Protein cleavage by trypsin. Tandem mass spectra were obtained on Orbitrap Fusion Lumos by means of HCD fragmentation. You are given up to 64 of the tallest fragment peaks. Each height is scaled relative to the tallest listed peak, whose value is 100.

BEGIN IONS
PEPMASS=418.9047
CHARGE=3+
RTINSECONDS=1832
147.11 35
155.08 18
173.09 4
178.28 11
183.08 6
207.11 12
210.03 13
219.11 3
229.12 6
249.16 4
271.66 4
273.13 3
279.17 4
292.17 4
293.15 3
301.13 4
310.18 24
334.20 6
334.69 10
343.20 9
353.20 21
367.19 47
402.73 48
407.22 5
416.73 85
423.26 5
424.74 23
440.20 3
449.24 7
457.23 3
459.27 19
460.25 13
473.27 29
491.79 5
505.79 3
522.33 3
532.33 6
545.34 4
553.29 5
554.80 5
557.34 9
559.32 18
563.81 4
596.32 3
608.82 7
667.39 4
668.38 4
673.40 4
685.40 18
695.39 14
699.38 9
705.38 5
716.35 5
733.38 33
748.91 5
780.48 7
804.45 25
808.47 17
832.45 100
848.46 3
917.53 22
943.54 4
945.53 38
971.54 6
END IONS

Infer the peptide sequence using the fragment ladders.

The precursor m/z of 418.9047 at charge 3+ translates to a neutral mass of 1253.692 Da.

Take water plus a proton (19.018) as the start and read the y series from the C-terminus:
y1 147.11: +128.09 = K
y2 310.18: +163.07 = Y
y3 423.26: +113.08 = L/I
y4 522.33: +99.07 = V
y5 685.40: +163.07 = Y
Whole peptide (MH+) minus the last y ion: 569.30 = an unread stretch

Reading the b ions from the N-terminus, with a proton (1.007) as the start:
b2 301.13: +300.12 = possibly H + Y, or N + W (order not shown)
b3 457.23: +156.10 = R
b5 733.38: +276.15 = possibly L/I + Y (order not shown)
b6 832.45: +99.07 = V
b7 945.53: +113.08 = L/I
How far from the last b ion to MH+ minus water? 291.16 = possibly K + Y (order not shown)

b 457.23 plus y 685.40 differs from the neutral mass plus two protons by 113.08 = L/I

Putting the steps together: (300.12 Da)RLYVLYK. This is not a full sequence. Mass does not tell L from I, so L stands for either.

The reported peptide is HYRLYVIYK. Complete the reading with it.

300.12: HY, 300.122 by calculation
Its calculated mass is 1253.692 Da, and the precursor gives 1253.692.

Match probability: 99%
Fragment matches: 147.11 (y1), 229.12 (b3^2), 273.13 (a2), 292.17 (y2-H2O), 293.15 (y2-NH3), 301.13 (b2), 310.18 (y2), 343.20 (y5^2), 367.19 (b5^2), 416.73 (b6^2), 423.26 (y3), 440.20 (b3-NH3), 457.23 (b3), 473.27 (b7^2), 522.33 (y4), 553.29 (b4-NH3), 554.80 (b8^2), 559.32 (y8^2), 596.32 (internal YRLY), 685.40 (y5), 705.38 (a5), 716.35 (b5-NH3), 733.38 (b5), 804.45 (a6), 832.45 (b6), 917.53 (a7), 945.53 (b7)